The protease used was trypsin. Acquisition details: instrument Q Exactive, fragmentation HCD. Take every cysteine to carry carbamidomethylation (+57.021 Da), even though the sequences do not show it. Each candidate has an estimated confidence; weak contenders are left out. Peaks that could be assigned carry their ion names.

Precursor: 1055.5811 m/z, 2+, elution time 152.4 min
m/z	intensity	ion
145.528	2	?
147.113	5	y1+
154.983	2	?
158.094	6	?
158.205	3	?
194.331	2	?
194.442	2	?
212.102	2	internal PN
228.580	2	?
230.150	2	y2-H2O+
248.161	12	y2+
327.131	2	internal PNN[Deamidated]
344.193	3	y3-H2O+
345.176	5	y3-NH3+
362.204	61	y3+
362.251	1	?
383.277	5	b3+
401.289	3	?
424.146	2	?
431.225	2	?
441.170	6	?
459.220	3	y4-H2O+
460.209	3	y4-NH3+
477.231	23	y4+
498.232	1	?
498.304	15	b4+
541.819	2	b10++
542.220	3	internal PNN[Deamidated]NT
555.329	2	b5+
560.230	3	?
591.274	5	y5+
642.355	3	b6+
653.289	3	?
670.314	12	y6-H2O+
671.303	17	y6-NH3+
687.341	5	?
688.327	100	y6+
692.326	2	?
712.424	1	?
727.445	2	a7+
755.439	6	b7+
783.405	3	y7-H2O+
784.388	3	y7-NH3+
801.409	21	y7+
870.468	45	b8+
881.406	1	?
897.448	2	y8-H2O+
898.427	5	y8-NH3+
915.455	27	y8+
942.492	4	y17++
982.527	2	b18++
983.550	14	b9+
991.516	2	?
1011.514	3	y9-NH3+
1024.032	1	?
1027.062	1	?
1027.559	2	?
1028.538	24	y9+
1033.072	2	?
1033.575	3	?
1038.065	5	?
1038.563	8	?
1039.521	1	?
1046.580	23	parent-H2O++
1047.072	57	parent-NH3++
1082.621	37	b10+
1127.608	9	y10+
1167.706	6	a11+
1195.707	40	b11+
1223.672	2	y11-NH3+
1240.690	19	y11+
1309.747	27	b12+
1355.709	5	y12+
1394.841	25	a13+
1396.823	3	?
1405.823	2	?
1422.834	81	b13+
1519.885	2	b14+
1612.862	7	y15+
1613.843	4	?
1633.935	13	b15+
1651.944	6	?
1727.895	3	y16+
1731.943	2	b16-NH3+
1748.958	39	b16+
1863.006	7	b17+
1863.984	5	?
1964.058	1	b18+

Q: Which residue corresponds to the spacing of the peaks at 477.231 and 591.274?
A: The distance between the peaks is 114.043, which fits the residue mass of asparagine (N), 114.043.

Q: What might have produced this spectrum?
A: LIRDGSIDLVINLPNN[Deamidated]NTK
P(correct): 99%

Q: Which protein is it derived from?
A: Carbamoyl-phosphate synthase [ammonia], mitochondrial (Cps1, Q8C196), residues 1426 to 1444.

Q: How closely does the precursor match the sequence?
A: With a calculated m/z of 1055.5788, the error comes to +2.2 ppm.

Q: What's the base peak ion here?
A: What appears at m/z 688.327 is y6+, namely the last 6 residues (PNNNTK), charge 1+.